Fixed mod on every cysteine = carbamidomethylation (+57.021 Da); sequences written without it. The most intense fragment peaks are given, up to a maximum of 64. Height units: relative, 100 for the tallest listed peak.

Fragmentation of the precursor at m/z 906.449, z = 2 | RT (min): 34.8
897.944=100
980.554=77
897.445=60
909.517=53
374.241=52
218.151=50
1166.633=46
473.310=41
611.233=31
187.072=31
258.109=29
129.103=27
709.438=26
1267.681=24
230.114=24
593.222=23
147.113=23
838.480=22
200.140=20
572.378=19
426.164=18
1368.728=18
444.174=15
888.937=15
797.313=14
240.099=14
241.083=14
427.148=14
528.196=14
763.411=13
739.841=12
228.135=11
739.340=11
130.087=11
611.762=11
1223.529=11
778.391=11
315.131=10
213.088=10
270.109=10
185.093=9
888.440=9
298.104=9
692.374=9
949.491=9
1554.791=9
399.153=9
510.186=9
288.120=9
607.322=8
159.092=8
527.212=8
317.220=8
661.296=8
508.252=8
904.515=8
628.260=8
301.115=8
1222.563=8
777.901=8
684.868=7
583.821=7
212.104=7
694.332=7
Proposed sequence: QEGETTWAAEHVVGVAK (prob. 99%)
Modifications: none
Intensity explained: 81%
Cleavages seen: 15 of 16
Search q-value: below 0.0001
Precursor neutral mass: 1810.883 Da
Assignments: {"y1-H2O": 129.103, "y1-NH3": 130.087, "y1": 147.113, "imm. W": 159.092, "int EG": 187.072, "y2-H2O": 200.140, "y2": 218.151, "int GVA": 228.135, "a2": 230.114, "b2-H2O": 240.099, "b2-NH3": 241.083, "b2": 258.109, "int GET-H2O": 270.109, "int GET": 288.120, "b3-NH3": 298.104, "b3": 315.131, "y3": 317.220, "y4": 374.241, "b4-H2O": 426.164, "b4-NH3": 427.148, "b4": 444.174, "y5": 473.310, "b5-H2O": 527.212, "b5-NH3": 528.196, "y6": 572.378, "y11²⁺": 583.821, "b11-H2O²⁺": 611.762, "b6-H2O": 628.260, "b12-H2O²⁺": 661.296, "y13²⁺": 684.868, "y7": 709.438, "b14-H2O²⁺": 739.340, "b14-H2O²⁺ M+1": 739.841, "y15²⁺": 777.901, "y8": 838.480, "parent-H2O²⁺": 897.445, "parent-NH3²⁺": 897.944, "y9": 909.517, "y10": 980.554, "y11": 1166.633, "y12": 1267.681, "y13": 1368.728, "y15": 1554.791}

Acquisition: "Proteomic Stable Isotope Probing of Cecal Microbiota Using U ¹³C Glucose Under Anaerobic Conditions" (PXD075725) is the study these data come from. Sample conditions: organism: mouse cecal microbiota; treatment: 100% U-13C glucose labelling; medium: deoxygenated M9 medium with 0.3 g/L sodium thioglycolate; setting: anaerobic incubation. The proteins were cleaved with trypsin. Acquisition: HCD on Orbitrap Fusion Lumos.